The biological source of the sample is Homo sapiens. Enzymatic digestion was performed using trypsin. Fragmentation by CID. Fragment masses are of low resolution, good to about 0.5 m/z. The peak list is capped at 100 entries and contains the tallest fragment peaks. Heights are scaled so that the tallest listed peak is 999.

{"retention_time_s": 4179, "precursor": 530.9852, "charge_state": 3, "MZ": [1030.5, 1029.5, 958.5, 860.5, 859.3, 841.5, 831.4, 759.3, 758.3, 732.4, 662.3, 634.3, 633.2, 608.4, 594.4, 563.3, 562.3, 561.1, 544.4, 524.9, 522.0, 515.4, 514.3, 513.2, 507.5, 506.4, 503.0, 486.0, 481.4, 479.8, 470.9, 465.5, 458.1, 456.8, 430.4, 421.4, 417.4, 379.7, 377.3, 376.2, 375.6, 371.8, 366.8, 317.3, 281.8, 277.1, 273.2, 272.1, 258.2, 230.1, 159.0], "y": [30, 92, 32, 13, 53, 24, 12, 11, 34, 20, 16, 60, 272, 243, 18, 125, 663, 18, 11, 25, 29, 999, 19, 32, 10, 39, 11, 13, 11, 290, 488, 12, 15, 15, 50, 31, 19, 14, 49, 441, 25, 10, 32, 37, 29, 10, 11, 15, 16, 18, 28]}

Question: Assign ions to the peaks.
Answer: imm. W at 159.0; y2²⁺ at 281.8; y3²⁺ at 317.3; y4²⁺ at 366.8; y1 at 376.2; y1 iso1 at 377.3; b6²⁺ at 430.4; b7-H2O²⁺ at 470.9; b7²⁺ at 479.8; b8-H2O²⁺ at 506.4; b8²⁺ at 515.4; p-H2O³⁺ at 524.9; y2 at 562.3; y2 iso1 at 563.3; b9²⁺ at 608.4; y3 at 633.2; y3 iso1 at 634.3; b5 at 758.3; b5 iso1 at 759.3; b6 at 859.3; b6 iso1 at 860.5; b7 at 958.5; b8 at 1029.5; b8 iso1 at 1030.5

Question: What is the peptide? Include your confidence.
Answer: (+229.16)-TALGWTVAWK(+229.16) (near certain, 99%)

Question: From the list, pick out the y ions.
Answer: y1, y2, y3 and y4.

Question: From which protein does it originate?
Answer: Streptavidin (P22629, Streptomyces avidinii), residues 95 to 104.

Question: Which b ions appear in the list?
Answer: b5, b6, b7, b8 and b9.